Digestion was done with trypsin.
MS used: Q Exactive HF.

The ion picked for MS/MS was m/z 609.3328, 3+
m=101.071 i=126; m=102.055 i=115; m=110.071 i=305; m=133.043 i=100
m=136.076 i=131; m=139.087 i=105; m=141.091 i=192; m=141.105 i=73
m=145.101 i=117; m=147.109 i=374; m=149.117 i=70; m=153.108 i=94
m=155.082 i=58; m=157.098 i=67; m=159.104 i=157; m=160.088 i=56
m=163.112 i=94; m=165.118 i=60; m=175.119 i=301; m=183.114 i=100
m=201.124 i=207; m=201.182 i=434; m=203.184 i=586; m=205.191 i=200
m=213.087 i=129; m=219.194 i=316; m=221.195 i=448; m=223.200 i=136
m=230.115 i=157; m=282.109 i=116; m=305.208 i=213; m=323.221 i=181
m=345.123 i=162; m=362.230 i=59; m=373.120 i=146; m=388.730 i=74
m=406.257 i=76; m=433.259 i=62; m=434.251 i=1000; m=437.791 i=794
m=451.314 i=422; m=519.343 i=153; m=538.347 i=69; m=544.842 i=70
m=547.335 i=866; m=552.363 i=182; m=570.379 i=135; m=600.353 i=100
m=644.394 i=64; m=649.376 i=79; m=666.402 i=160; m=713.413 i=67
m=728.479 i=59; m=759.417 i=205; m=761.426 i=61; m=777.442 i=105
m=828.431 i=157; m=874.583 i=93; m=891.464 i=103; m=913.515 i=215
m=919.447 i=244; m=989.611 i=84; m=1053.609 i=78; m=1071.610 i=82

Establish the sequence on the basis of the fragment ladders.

The neutral mass of the precursor (m/z 609.3328, 3+) is 1824.977 Da.

Starting from water plus a proton (19.018), the y series reads from the C-terminus:
y1 451.314: +432.296 = K(+304.21)
y2 552.363: +101.049 = T
y3 666.402: +114.039 = N
Step from the last y ion to MH+: 1159.58 = a gap (residues unknown)

b ladder, read from the N-terminal end, beginning with a proton (1.007):
b1 434.251: +433.244 = E with the terminal +304.21
b2 547.335: +113.084 = L/I
b3 644.394: +97.059 = P
b4 759.417: +115.023 = maybe D
b5 919.447: +160.030 = C(+57.02)

b 919.447 plus y 666.402 differs from the neutral mass plus two protons by 241.14 = tentatively L/I + Q, order unknown

What the steps support is [iTRAQ8plex]-ELP[gap 115.023]C[Carbamidomethyl][gap 241.14]NTK[iTRAQ8plex]; they leave the rest open. Read L as L or I.

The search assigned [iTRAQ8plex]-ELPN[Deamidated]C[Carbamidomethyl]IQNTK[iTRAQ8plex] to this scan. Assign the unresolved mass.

115.023 = N[Deamidated] (calculated 115.027)
241.14 = IQ (calculated 241.143)
The whole peptide comes to 1824.987 Da, against 1824.977 measured.

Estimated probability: 98%
Annotation: [(101.071, "imm Q"), (102.055, "imm E"), (133.043, "imm C(cam)"), (305.208, "intact tag"), (388.730, "y4-H2O^2"), (406.257, "a1"), (434.251, "b1"), (451.314, "y1"), (519.343, "a2"), (547.335, "b2"), (552.363, "y2"), (644.394, "b3"), (649.376, "y3-NH3"), (666.402, "y3"), (759.417, "b4"), (777.442, "y4-NH3"), (919.447, "b5")]